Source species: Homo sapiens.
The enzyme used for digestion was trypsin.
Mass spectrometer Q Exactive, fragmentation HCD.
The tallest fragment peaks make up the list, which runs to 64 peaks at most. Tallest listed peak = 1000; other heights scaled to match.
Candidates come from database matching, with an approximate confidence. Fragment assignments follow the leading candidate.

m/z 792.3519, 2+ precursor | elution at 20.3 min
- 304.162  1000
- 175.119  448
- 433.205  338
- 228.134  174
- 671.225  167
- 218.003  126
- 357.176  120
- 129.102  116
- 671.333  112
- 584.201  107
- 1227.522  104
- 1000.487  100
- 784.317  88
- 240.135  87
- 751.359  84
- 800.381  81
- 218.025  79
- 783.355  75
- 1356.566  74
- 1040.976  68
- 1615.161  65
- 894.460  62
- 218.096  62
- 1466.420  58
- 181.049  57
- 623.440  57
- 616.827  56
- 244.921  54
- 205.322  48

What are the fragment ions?
175.119 y1+, 228.134 b3+, 304.162 y2+, 357.176 b4+, 433.205 y3+, 584.201 y4+, 671.225 y5+, 671.333 b7+, 783.355 prec-H2O++, 784.317 y6+, 800.381 b8+, 1000.487 b10+, 1227.522 y10+, 1356.566 y11+

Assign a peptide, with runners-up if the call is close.
1. GAVEKGEELSC[+47.9847]EER 90%

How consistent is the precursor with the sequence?
The calculated value is m/z 792.3463, and the resulting error is +7.0 ppm.

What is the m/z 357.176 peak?
At m/z 357.176 the ion is b4+, which denotes the first 4 residues (GAVE), charge 1+.